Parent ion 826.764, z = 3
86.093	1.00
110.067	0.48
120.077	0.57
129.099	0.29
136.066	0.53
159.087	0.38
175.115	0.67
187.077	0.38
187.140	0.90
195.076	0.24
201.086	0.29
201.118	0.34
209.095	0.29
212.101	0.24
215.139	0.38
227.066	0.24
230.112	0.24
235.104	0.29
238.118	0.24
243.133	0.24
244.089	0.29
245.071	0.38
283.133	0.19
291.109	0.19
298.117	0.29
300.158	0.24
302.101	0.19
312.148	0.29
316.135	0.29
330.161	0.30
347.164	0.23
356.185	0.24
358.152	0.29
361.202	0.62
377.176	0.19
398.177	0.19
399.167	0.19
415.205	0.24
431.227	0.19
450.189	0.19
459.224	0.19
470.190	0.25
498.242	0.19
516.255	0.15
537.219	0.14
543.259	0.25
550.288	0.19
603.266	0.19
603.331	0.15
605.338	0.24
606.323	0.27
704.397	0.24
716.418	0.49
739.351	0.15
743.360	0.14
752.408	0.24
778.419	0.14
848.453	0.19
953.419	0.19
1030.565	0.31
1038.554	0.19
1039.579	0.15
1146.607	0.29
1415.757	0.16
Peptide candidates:
1. TLDEILGNAHGLVDAGADIIEWR [90%]
Modifications: none | Formula: C109H172N30O36 | Intensity explained: 25% | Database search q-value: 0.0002 | Stretches of unproven order: T1-L2, I5-D14, A15-D18, I20-E21
Assigned peaks: 175.115 is y1 | 187.140 is a2 | 215.139 is b2 | 300.158 is internal ADI | 312.148 is b3-H2O | 330.161 is b3 | 361.202 is y2 | 459.224 is b4 | 603.331 is y4 | 716.418 is y5 | 1030.565 is y9

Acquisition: The proteins underwent trypsin digestion.